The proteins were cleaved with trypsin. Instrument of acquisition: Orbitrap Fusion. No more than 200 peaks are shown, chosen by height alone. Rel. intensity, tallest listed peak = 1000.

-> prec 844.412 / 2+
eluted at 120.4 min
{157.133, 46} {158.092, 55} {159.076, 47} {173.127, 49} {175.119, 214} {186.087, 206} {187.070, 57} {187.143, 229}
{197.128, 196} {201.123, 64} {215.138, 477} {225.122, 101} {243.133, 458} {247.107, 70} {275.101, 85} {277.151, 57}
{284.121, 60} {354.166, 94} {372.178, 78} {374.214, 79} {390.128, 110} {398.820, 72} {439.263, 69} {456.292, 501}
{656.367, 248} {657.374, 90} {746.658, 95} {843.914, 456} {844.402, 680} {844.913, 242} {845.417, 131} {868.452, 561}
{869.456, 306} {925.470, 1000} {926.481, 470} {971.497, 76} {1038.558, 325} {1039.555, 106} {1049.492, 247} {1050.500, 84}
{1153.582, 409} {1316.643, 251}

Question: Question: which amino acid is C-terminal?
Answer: Arginine (R).

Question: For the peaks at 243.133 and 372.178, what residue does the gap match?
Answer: The observed gap, 129.045, agrees with the residue mass of glutamate (E), 129.043.

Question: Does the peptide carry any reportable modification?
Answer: Nope.

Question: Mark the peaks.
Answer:
* 925.470 = y9
* 868.452 = y8
* 456.292 = y4
* 215.138 = a2
* 926.481 = y9+i
* 243.133 = b2
* 1153.582 = y11
* 1038.558 = y10
* 869.456 = y8+i
* 1316.643 = y12
* 656.367 = y6
* 175.119 = y1
* 1039.555 = y10+i
* 225.122 = b2-H2O
* 354.166 = b3-H2O
* 657.374 = y6+i
* 372.178 = b3
* 439.263 = y4-NH3
* 284.121 = int(PDA)
* 187.070 = int(DA)
* 158.092 = y1-NH3
* 159.076 = int(DA-CO)

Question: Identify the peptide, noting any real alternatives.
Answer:
#1 ELEYDLGPDAEPALR 99%

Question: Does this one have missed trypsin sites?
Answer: The peptide contains none.